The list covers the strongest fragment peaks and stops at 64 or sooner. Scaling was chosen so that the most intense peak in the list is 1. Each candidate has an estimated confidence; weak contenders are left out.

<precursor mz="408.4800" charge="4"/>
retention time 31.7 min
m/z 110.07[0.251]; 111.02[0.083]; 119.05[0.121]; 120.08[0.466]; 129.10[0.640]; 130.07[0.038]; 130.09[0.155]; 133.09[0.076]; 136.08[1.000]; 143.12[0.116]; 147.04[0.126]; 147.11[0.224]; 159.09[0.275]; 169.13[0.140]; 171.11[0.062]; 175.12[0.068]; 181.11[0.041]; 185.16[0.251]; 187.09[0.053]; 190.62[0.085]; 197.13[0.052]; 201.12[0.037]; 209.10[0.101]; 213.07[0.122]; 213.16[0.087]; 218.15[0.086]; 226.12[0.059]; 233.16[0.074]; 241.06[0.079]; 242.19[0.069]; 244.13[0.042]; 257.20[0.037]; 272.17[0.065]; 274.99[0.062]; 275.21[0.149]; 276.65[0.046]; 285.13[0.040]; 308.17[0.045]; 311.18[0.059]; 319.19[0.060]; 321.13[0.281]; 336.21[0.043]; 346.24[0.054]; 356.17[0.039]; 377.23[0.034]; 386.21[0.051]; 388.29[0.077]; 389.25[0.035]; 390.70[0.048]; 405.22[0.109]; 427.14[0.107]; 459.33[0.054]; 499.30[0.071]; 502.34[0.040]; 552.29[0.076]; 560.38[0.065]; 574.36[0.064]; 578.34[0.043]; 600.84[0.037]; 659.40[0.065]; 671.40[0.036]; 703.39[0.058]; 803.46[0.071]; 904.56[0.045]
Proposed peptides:
1. YPVAHFIDQTLKAK - firm
Formula: C77H119N19O20
Precursor error: +1.8 ppm
Bonds covered: 7 of 13
Protein's organism: Homo sapiens
Neutral mass: 1629.891 Da
Explained peaks: Imm-H = 110.07 | Imm-F = 120.08 | y1-H2O+ = 129.10 | y1-NH3+ = 130.09 | Imm-Y = 136.08 | y1+ = 147.11 | y2-NH3+ = 201.12 | y2+ = 218.15 | int. VAH = 308.17 | y6-NH3++ = 336.21 | y3+ = 346.24 | int. AHF = 356.17 | int. PVAH = 405.22 | y4+ = 459.33 | int. PVAHF = 552.29 | y5+ = 560.38 | y10++ = 600.84 | y6-NH3+ = 671.40 | y7+ = 803.46

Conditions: Species: Homo sapiens. The sample: material: urine; clinical group: healthy; extract: protein fraction (ultrafiltration retentate, digested); fraction: fraction 7-9; method: LC-MS/MS, Q Exactive. The experiment used HCD for fragmentation.